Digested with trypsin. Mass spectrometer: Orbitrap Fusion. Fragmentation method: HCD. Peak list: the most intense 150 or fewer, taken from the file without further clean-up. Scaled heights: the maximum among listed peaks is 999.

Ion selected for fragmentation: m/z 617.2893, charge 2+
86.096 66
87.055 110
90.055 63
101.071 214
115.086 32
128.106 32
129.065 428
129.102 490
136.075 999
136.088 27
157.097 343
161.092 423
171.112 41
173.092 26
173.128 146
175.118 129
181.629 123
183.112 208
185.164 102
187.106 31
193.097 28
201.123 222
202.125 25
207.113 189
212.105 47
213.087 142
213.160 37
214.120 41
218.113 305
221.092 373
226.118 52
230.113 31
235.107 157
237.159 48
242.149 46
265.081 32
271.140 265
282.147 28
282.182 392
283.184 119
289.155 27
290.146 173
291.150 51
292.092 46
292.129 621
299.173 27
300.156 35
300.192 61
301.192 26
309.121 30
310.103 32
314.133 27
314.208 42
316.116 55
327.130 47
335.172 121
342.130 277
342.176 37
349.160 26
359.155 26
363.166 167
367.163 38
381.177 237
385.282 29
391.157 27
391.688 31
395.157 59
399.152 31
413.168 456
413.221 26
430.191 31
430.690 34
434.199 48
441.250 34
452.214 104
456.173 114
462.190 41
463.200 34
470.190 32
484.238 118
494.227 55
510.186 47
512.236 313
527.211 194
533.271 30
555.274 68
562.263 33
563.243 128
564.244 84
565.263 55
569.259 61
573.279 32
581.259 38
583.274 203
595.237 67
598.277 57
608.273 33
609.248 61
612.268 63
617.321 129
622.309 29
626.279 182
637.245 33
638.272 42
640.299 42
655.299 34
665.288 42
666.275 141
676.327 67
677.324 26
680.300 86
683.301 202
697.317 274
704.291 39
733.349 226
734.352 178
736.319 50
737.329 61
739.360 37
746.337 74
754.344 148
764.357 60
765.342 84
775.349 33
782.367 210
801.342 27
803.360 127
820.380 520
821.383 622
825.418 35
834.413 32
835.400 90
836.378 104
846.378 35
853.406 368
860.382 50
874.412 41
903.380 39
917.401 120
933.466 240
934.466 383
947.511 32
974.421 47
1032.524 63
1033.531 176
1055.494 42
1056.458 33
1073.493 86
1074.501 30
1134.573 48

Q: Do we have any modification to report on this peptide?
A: Modifications to report: none.

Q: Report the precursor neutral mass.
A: 1232.564 Da [(m/z − 1.00728) × 2].

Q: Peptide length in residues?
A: 13 amino acid residues.

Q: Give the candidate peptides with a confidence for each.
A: GVNPDEAVAYGAA
Assignment confidence: 99%

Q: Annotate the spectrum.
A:
m/z 90.06: y1
m/z 161.09: y2
m/z 218.11: y3
m/z 381.18: y4
m/z 452.21: y5
m/z 157.10: b2
m/z 271.14: b3
m/z 612.27: b6
m/z 683.30: b7
m/z 782.37: b8
m/z 853.41: b9
m/z 1073.49: b11
m/z 363.17: y4-H2O
m/z 733.35: y8-H2O
m/z 595.24: b6-NH3
m/z 665.29: b7-H2O
m/z 666.28: b7-NH3
m/z 764.36: b8-H2O
m/z 765.34: b8-NH3
m/z 835.40: b9-H2O
m/z 836.38: b9-NH3
m/z 1056.46: b11-NH3
m/z 129.10: a2
m/z 242.15: internal-AVA
m/z 282.15: internal-EAV-H2O
m/z 292.13: internal-AYG
m/z 300.16: internal-EAV
m/z 316.12: internal-DEA
m/z 327.13: internal-NPD
m/z 342.13: internal-PDE
m/z 413.17: internal-PDEA
m/z 456.17: internal-NPDE
m/z 512.24: internal-PDEAV
m/z 583.27: internal-PDEAVA
m/z 87.06: imm N
m/z 136.08: imm Y
m/z 734.35: y8-H2O iso1
m/z 1074.50: b11 iso1

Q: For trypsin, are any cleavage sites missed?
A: Missed sites: 0.

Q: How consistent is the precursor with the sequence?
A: Calculated m/z: 617.2909; error: -2.7 ppm.

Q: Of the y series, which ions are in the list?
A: y1, y2, y3, y4 and y5.

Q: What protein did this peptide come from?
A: Heat shock 70 kDa protein BIP1 (BIP1, Q9LKR3), residues 393 to 405; number of other genes with the same peptide: 4.